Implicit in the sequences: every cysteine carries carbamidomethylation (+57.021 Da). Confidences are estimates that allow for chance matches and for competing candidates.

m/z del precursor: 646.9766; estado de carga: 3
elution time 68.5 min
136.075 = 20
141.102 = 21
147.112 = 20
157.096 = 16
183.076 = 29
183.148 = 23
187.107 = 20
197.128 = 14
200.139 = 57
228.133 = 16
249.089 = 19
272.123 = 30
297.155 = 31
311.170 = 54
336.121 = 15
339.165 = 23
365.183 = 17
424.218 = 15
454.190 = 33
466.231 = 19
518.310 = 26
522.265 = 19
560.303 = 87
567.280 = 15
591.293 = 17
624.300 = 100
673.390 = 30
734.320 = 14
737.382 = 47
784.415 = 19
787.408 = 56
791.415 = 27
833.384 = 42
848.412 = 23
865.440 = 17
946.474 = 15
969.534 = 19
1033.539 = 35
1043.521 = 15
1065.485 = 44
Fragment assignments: y6 = 624.300 | y6-64 = 560.303 | y2-18 = 200.139 | y7 = 737.382 | y10 = 1033.539 | b5-18 = 454.190 | internal-PAQ = 297.155 | internal-GVD = 272.123 | y7-64 = 673.390 | b2-18 = 183.076 | b4-18 = 339.165 | y8-17 = 848.412 | y1 = 147.112 | y10-64 = 969.534 | y4 = 466.231 | y3 = 365.183 | y8 = 865.440 | internal-AGV = 228.133 | internal-TM[Oxidation]S = 336.121 | y5 = 567.280 | y8-18^2 = 424.218
Possible identities:
- EAGVDVTM[Oxidation]SPAQLGTTM[Oxidation]AK	good, 90%
PTMs: oxidation on M8 and oxidation on M17; Chemical formula: C79H135N21O31S2; Theoretical neutral mass: 1937.9074 Da; Precursor error: +0.3 ppm; Explained intensity: 58%; Cleavages seen: 8 of 18; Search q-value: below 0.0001; Source protein: Succinate--CoA ligase [ADP/GDP-forming] subunit alpha, mitochondrial (MEDL_16659, A0A8S3R089); Residues: 300-318; Taxon: Mytilus edulis; Residues whose order the peaks leave open: E1-S9, P10-A11, M17-A18

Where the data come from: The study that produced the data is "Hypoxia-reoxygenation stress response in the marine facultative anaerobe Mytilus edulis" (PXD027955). Species sampled: Mytilus edulis. Sample details: material: digestive gland mitochondria; extract: phosphoprotein enrichment; treatment: normoxic control. The enzyme used for digestion was trypsin. Instrument for these spectra: Q Exactive.